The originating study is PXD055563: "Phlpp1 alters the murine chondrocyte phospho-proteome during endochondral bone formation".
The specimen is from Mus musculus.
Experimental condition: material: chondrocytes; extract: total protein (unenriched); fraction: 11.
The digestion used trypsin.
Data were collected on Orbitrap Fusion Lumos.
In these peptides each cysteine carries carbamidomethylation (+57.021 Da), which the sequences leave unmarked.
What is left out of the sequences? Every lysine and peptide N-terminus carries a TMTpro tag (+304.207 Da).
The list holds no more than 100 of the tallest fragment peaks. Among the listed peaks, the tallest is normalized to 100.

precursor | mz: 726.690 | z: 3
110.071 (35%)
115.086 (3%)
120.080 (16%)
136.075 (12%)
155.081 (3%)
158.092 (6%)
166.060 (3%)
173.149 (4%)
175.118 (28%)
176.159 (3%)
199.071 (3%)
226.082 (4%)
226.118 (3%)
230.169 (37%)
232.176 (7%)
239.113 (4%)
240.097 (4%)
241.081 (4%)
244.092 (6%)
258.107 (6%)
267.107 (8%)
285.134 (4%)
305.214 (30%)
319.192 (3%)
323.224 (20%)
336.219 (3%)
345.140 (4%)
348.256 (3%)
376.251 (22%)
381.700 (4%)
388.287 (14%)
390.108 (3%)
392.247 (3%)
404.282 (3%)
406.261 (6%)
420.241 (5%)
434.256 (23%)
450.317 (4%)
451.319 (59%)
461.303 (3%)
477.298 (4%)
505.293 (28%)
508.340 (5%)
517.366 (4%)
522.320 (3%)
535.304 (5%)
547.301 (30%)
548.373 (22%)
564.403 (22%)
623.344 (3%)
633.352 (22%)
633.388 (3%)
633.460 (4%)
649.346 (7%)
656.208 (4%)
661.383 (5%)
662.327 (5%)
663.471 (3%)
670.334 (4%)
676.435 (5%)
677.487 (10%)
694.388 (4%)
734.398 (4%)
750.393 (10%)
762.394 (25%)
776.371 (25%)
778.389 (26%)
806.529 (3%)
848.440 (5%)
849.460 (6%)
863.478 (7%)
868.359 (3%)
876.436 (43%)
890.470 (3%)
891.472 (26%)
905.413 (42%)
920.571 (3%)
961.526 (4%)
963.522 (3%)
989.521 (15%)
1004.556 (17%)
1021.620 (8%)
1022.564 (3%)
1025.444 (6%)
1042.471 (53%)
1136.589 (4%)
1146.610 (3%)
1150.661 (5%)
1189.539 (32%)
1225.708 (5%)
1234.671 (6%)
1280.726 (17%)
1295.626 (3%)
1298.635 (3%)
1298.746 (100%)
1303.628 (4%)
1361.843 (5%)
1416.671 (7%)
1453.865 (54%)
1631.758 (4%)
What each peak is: 110.07 -> imm H | 120.08 -> imm F | 158.09 -> y1-NH3 | 175.12 -> y1 | 305.21 -> intact tag | 348.26 -> a1 | 376.25 -> b1 | 390.11 -> int NDC | 477.30 -> a2 | 505.29 -> b2 | 547.30 -> y4 | 633.35 -> b3 | 662.33 -> y5 | 734.40 -> a4 | 762.39 -> b4 | 776.37 -> y6 | 848.44 -> a5 | 876.44 -> b5 | 905.41 -> y7 | 961.53 -> a6 | 989.52 -> b6 | 1025.44 -> y8-NH3 | 1042.47 -> y8 | 1136.59 -> b7 | 1189.54 -> y9 | 1416.67 -> y11 | 1631.76 -> b11
Candidates, best first: {"AEQENLFHENDCIVR": 0.99}
Modifications: only the fixed ones; Matched intensity: 41%; Bond coverage: 12 of 14; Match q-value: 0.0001; Protein's organism: Mus musculus; Measured neutral mass: 2177.048 Da; Residues whose order the peaks leave open: C12-V14